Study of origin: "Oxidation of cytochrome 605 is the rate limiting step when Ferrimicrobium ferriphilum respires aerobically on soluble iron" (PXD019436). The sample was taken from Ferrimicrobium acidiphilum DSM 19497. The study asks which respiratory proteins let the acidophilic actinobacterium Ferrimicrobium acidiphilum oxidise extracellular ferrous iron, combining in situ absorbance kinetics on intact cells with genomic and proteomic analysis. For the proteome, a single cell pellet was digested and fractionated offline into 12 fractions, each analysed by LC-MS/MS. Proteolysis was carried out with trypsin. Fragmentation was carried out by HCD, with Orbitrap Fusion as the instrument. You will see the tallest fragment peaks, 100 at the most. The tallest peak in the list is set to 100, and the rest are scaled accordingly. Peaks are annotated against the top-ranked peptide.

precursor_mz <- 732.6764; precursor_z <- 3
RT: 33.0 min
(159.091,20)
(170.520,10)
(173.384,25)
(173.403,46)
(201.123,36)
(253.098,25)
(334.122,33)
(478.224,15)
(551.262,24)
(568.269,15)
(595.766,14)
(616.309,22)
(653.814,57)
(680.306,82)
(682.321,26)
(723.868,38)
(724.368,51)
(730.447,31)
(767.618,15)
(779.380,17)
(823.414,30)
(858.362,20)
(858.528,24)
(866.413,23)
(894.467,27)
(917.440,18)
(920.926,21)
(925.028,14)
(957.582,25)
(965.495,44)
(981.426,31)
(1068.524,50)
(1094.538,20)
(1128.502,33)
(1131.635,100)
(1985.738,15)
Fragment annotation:
551.262  y(4)
680.306  y(5) +E
779.380  y(6) +V
866.413  y(7) +S
981.426  y(8) +D
1128.502  y(9) +F
478.224  b(8)(2+)
1068.524  b(9) +L
616.309  y(5)-CH4SO
917.440  y(8)-CH4SO
201.123  a(2)
Possible sequences:
  DLQEDKEPLFDSVEQM[+15.9949]TR: probable
Modified residues: oxidation on M16
Molecular formula: C92H146N24O36S
Monoisotopic mass: 2195.0052 Da
Precursor error: +1.0 ppm
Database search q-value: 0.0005
From protein: Argininosuccinate lyase (argH, A0A0D8FQB4)
Location: 319-336
Neutral mass: 2195.007 Da